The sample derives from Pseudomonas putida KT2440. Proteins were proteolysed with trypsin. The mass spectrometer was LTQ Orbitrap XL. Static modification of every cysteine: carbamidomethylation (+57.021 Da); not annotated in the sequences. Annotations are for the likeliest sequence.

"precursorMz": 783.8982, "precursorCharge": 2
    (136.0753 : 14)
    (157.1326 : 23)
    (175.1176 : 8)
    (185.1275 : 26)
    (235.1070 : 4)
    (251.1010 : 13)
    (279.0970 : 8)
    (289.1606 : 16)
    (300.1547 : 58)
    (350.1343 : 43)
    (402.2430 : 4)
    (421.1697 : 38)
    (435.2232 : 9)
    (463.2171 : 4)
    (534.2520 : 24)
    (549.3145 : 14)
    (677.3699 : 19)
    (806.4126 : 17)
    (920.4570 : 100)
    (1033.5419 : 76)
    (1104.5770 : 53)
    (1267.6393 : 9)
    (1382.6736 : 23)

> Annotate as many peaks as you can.
175.1176 = y1 | 289.1606 = y2 | 402.2430 = y3 | 549.3145 = y4 | 677.3699 = y5 | 806.4126 = y6 | 920.4570 = y7 | 1033.5419 = y8 | 1104.5770 = y9 | 1267.6393 = y10 | 1382.6736 = y11 | 185.1275 = b2 | 300.1547 = b3 | 463.2171 = b4 | 534.2520 = b5 | 157.1326 = a2 | 435.2232 = a4 | 235.1070 = YA internal | 251.1010 = DY-CO internal | 279.0970 = DY internal | 350.1343 = ADY internal | 421.1697 = ADYA internal | 136.0753 = imm Y

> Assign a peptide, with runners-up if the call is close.
IADYAINEQFINR (confident)

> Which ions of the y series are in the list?
y1, y2, y3, y4, y5, y6, y7, y8, y9, y10 and y11.

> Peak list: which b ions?
b2, b3, b4 and b5.

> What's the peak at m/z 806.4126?
You are looking at y6 at m/z 806.4126, which corresponds to the last 6 residues (EQFINR), charge 1+.

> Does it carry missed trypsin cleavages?
None were missed.